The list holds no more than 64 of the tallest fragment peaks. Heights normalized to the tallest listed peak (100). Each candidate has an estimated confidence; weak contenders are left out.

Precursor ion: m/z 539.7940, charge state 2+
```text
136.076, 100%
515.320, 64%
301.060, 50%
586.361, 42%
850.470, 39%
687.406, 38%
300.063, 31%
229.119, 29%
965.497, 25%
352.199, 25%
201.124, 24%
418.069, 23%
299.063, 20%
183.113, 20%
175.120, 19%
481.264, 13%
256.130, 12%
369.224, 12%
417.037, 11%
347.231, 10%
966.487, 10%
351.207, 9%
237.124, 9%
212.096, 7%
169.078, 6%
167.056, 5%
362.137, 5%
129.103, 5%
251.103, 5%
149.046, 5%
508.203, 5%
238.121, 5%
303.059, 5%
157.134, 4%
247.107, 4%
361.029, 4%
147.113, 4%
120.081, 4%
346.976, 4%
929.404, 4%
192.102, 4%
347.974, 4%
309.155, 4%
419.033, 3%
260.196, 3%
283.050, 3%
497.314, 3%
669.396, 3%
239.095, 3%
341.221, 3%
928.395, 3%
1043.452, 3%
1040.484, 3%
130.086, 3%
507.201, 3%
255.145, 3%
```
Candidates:
1) LDYTAPASIK - secure, 99%
Modified residues: none
Monoisotopic mass: 1077.5706 Da
Neutral mass: 1077.573 Da
Fragment ions:
- 129.103: y1-18
- 130.086: y1-17
- 136.076: Y immonium
- 147.113: y1
- 201.124: a2
- 229.119: b2
- 238.121: internal PAS-18
- 256.130: internal PAS
- 260.196: y2
- 347.231: y3
- 497.314: y5-18
- 515.320: y5
- 586.361: y6
- 669.396: y7-18
- 687.406: y7
- 850.470: y8
- 965.497: y9

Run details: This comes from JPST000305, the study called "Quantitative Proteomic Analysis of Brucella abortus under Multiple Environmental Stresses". The sample was taken from Brucella abortus. The peptides result from digestion with trypsin. The mass spectrometer was Q Exactive.